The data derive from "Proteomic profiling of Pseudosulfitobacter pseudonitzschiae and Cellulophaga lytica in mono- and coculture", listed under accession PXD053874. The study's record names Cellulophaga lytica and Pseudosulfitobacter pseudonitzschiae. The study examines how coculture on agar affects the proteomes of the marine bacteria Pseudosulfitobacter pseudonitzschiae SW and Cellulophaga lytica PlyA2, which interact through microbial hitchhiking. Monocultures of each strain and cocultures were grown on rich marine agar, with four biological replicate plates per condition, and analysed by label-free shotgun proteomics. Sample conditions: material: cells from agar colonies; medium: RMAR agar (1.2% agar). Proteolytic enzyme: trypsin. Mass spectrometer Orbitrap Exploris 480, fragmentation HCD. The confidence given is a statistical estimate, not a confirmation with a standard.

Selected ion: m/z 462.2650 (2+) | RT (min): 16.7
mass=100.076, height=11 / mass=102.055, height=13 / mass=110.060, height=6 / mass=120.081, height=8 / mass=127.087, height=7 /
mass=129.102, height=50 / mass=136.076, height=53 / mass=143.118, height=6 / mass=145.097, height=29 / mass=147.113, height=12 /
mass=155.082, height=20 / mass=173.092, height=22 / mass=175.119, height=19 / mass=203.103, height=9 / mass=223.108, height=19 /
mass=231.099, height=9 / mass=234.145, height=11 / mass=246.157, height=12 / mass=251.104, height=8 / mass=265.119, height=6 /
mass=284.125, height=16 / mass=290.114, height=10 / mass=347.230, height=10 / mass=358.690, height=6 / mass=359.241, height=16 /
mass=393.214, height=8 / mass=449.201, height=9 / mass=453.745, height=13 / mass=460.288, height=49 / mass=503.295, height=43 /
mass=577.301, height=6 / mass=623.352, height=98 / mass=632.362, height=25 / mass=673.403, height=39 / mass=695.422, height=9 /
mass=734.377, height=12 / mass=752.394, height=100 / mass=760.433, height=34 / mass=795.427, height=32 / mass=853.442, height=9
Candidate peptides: {"KYGIDISK": 0.99}
Formula: C42H70N10O13 | Monoisotopic mass: 922.5124 Da | Matched intensity: 23% | Bond coverage: 5 of 7 | Protein match: protein-tyrosine-phosphatase (Celly_0002, F0REP5) | Position in protein: 57-64 | Taxon: Cellulophaga lytica | Neutral mass: 922.515 Da | Stretches of unproven order: G3-D5
Peak identities: y1-H2O (129.102), immonium Y (136.076), y1 (147.113), y2 (234.145), y3 (347.230), b5 (577.301), y6 (632.362), y7 (795.427)
Likely also present: ATEYTLAR (2+, m/z 462.74): b2 (173.092), y1 (175.119), y2 (246.157), y3 (359.241), y4 (460.288), y5 (623.352), y6 (752.394), y7 (853.442)